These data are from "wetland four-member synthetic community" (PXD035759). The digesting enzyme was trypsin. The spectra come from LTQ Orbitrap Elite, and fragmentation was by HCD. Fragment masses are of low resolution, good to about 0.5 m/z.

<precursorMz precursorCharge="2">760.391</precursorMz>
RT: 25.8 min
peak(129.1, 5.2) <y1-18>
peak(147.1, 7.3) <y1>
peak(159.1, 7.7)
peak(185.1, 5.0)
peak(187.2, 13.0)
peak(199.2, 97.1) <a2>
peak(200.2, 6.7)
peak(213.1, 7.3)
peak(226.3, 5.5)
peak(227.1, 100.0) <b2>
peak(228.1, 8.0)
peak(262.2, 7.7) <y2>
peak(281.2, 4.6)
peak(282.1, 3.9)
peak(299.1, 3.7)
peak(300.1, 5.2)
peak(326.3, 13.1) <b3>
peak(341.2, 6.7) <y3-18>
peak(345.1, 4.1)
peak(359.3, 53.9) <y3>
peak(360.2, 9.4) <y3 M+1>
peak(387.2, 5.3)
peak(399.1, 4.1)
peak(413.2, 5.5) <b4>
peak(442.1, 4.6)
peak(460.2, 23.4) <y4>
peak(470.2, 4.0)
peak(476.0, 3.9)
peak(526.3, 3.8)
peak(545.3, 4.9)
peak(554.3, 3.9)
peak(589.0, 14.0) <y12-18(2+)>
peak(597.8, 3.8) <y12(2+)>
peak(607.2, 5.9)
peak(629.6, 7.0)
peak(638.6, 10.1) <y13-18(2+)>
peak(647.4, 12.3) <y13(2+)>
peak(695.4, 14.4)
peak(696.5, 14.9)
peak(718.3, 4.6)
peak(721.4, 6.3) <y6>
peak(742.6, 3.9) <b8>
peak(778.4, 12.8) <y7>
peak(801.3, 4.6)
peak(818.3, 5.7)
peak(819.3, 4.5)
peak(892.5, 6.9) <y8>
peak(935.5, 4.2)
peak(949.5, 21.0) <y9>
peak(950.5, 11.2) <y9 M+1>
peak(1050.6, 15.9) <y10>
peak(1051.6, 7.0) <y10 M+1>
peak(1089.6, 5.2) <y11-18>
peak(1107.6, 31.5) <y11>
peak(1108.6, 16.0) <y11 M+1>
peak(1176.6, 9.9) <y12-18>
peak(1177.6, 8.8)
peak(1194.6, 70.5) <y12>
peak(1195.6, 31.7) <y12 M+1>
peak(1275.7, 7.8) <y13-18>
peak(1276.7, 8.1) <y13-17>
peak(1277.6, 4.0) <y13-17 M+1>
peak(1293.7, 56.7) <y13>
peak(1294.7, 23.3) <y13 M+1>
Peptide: LIVSGTGNGNFTPDK (99%)
Precursor neutral mass: 1518.767 Da